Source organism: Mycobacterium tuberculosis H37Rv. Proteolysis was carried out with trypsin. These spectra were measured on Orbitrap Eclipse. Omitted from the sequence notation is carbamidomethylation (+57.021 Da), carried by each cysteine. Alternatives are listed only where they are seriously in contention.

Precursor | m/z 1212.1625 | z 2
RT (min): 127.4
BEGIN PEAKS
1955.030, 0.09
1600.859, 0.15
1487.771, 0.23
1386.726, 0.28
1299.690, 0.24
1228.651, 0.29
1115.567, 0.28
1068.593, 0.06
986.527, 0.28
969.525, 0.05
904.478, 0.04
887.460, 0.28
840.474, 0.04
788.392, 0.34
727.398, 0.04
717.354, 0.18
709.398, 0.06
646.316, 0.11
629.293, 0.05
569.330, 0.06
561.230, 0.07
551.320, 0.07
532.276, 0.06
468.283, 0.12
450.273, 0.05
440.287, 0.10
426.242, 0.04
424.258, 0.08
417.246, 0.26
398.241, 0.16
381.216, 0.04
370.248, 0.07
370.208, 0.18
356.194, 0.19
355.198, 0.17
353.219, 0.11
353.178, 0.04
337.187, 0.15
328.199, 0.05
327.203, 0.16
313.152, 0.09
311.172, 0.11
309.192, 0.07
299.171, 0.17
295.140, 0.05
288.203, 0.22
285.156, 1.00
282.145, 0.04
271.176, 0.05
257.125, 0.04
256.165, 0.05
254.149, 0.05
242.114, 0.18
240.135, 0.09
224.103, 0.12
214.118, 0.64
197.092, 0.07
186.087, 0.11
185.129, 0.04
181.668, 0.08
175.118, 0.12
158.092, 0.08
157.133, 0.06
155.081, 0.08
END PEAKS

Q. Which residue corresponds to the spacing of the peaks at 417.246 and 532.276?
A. A difference of 115.030 is observed; it matches aspartate (D), residue mass 115.027.

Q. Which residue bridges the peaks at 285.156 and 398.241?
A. The match is leucine or isoleucine (L/I): gap 113.085, residue mass 113.084.

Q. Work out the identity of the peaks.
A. 175.118 [y(1) +R], 288.203 [y(2) +L], 417.246 [y(3) +E], 532.276 [y(4) +D], 646.316 [y(5) +N], 717.354 [y(6) +A], 788.392 [y(7) +A], 887.460 [y(8) +V], 986.527 [y(9) +V], 1115.567 [y(10) +E], 1228.651 [y(11) +L], 1299.690 [y(12) +A], 1386.726 [y(13) +S], 1487.771 [y(14) +T], 1600.859 [y(15) +L], 1955.030 [y(19)], 214.118 [b(2) +VN], 285.156 [b(3) +A], 398.241 [b(4) +I], 158.092 [y(1)-NH3], 271.176 [y(2)-NH3], 629.293 [y(5)-NH3], 197.092 [b(2)-NH3], 381.216 [b(4)-NH3], 370.248 [a(4)], 155.081 [internal PG], 157.133 [internal AI-CO], 185.129 [internal AI], 186.087 [internal NA], 224.103 [internal PGS-H2O], 242.114 [internal PGS], 256.165 [internal AIA], 257.125 [internal AAN], 299.171 [internal NAI], 313.152 [internal APGS], 353.219 [internal AIAP], 355.198 [internal PGSI], 356.194 [internal VAAN], 370.208 [internal NAIA], 468.283 [internal PGSIL], 569.330 [internal PGSILT]

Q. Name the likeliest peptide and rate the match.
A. VNAIAPGSILTSALEVVAANDELR
Estimated confidence: almost certain
Lower-ranked matches: none

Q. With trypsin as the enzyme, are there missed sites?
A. No.

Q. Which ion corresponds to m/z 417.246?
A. m/z 417.246 represents y(3), namely the last 3 residues (ELR), charge 1+.